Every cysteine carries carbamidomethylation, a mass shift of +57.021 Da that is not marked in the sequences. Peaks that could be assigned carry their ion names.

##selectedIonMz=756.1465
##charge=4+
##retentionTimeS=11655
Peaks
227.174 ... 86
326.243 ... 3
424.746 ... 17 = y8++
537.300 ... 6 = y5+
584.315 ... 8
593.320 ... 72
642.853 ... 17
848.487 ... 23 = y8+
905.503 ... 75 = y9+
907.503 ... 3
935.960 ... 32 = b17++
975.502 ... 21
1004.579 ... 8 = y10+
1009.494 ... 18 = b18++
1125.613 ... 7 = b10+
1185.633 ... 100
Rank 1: LELDGRDVKVPGYEQGNFVGPTLFSGVK (weak)
Precursor neutral mass: 3020.557 Da

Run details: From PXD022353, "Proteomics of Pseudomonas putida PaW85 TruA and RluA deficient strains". Sample: Pseudomonas putida KT2440. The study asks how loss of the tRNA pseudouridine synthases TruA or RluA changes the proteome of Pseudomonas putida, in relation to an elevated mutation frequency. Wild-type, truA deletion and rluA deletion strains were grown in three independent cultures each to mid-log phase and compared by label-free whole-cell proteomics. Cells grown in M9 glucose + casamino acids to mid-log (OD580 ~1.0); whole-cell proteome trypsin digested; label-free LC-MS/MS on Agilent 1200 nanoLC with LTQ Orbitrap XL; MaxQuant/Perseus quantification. Sample conditions: strain: PaW85 (KT2440 isogenic); material: whole cells; genotype: rluA deletion; medium: M9 glucose + casamino acids; time: mid-log phase. Proteins were subjected to digestion with trypsin. Acquisition instrument: LTQ Orbitrap XL.